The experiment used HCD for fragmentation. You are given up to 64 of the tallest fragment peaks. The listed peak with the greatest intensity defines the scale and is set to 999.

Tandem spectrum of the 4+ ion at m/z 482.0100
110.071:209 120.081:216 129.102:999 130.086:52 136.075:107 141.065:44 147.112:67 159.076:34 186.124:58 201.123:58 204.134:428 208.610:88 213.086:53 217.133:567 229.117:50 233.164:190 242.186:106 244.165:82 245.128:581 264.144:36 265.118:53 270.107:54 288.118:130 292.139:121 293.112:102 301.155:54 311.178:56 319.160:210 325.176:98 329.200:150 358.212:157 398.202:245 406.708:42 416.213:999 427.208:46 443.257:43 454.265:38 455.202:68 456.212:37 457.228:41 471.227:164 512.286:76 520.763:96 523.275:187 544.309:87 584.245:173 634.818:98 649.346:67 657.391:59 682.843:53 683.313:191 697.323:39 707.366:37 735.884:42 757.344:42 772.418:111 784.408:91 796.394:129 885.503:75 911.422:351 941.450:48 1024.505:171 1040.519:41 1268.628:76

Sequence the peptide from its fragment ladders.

Precursor neutral mass is 1924.011 Da (m/z 482.0100, charge state 4+).

Stepping through the y ions from the C-terminus, beginning from water plus a proton (19.018):
y1 147.112: +128.094 = K
y2 204.134: +57.022 = G
y3 319.160: +115.026 = a mass that would fit D
y4 416.213: +97.053 = P
y5 544.309: +128.096 = K
y6 657.391: +113.082 = L/I
y7 772.418: +115.027 = D
y8 885.503: +113.085 = L/I
Delta mass, final y ion to intact peptide (MH+): 1039.52 = a gap, not read here

b series | from N-terminus | start H+ (1.007):
b2 245.128: +244.121 = a gap, perhaps F + P, or L/I + M
b3 358.212: +113.084 = L/I
b5 512.286: +154.074 = a gap, perhaps G + P
b6 649.346: +137.060 = H
b8 941.450: +292.104 = a gap, perhaps E + Y
b9 1040.519: +99.069 = V
b11 1268.628: +228.109 = a gap, perhaps D + L/I, or E + V, or M + P

The steps fix <gap 244.121>L<gap 154.074>H<gap 292.104>VLDLKP<gap 115.026>GK, where a mass stands for residues that they leave open. L is written for L/I.

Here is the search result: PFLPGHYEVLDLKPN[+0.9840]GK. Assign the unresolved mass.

244.121: PF, 244.121 by calculation
154.074: PG, 154.074 by calculation
292.104: YE, 292.106 by calculation
115.026: N[+0.9840], 115.027 by calculation
Calculated mass 1924.009 Da; observed 1924.011 Da.

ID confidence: confident, 99%
Explained peaks:
- y4, 416.213
- y1-H2O, 129.102
- b2, 245.128
- a2, 217.133
- y2, 204.134
- y4-H2O, 398.202
- immonium F, 120.081
- y3, 319.160
- immonium H, 110.071
- internal PGHYEV, 683.313
- y14 3+, 523.275
- internal PGHYE, 584.245
- b8 2+, 471.227
- b3, 358.212
- y6 2+, 329.200
- internal PGH, 292.139
- y7, 772.418
- immonium Y, 136.075
- internal LK, 242.186
- internal YE, 293.112
- b11 2+, 634.818
- b6 2+, 325.176
- b9 2+, 520.763
- y14 2+, 784.408
- y4 2+, 208.610
- y5, 544.309
- b11, 1268.628
- b5, 512.286
- y8, 885.503
- internal PGHY, 455.202
- b6, 649.346
- y1, 147.112
- y6, 657.391
- y2-H2O, 186.124
- internal EV-CO, 201.123
- internal PN[+0.9840]G, 270.107
- internal PN[+0.9840], 213.086
- internal YE-CO, 265.118
- y1-NH3, 130.086
- internal EV, 229.117
- b8, 941.450
- y8 2+, 443.257
- y13 2+, 735.884
- b7 2+, 406.708
- internal EVLD, 457.228
- b9, 1040.519
- internal DLKP, 454.265
- y12 2+, 707.366
- y5-NH3 2+, 264.144